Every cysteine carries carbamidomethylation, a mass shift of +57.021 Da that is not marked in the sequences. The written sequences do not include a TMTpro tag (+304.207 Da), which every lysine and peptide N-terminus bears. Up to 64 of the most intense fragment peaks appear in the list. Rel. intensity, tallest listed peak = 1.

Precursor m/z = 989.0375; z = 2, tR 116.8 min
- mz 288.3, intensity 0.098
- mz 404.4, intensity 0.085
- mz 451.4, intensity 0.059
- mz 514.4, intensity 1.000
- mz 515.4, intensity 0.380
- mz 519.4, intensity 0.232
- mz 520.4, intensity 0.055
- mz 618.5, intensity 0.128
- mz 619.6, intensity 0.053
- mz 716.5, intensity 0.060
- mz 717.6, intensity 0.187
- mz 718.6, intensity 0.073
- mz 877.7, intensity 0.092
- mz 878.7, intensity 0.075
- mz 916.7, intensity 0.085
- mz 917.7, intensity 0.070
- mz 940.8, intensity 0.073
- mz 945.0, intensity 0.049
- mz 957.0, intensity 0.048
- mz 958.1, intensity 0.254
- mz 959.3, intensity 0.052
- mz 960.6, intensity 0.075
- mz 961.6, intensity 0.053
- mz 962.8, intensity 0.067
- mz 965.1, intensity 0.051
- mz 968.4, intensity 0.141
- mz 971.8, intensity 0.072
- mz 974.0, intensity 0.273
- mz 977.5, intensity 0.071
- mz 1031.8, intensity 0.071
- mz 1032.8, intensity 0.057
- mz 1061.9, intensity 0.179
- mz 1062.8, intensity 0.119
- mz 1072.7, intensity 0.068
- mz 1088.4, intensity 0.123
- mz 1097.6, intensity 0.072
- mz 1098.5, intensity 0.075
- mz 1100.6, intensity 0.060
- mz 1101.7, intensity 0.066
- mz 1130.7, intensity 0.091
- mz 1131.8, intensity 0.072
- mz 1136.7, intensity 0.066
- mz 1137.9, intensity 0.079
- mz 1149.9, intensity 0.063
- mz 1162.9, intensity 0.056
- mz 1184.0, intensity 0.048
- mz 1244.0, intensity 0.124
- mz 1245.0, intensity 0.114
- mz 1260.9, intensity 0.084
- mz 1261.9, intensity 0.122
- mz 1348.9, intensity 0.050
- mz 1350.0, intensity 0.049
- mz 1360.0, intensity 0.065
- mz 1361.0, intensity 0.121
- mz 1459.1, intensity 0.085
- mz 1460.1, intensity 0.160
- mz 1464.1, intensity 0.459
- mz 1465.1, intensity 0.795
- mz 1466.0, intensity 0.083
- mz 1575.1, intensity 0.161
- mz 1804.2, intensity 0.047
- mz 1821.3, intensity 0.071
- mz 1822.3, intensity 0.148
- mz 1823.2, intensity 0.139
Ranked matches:
#1 VDVVCLASLSDPELR, probability 0.99
Modifications: only the fixed ones
Elemental formula: C79[13C]7H146N20[15N]2O28S
Precursor mass error: +1.6 ppm
Share of listed intensity explained: 50%
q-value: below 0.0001
Residues the ladder does not order: L6-A7, S8-L9, P12-E13, L14-R15
Peak assignments:
mz,ion
514.4,y4
1464.1,b11
515.4,y4 iso1
519.4,b2
717.6,b4
1061.9,b7
618.5,b3
1244.0,b9-H2O
1261.9,b9
1062.8,b7 iso1
1245.0,b9-H2O iso1
288.3,y2
877.7,b5
1130.7,b8-H2O
404.4,b1
1459.1,y13
916.7,y8
1260.9,y11
718.6,b4 iso1
1131.8,b8-H2O iso1
962.8,a6
716.5,y6
520.4,b2 iso1
619.6,b3 iso1
1348.9,b10
1350.0,b10 iso1

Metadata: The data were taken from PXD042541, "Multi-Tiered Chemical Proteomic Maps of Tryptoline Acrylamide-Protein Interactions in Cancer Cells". Sample organism: Homo sapiens. Experimental condition: strain: Ramos; material: cells. Proteins were proteolysed with trypsin. Spectra were acquired by CID fragmentation. Fragments were measured at unit resolution, so match them within 0.5 m/z.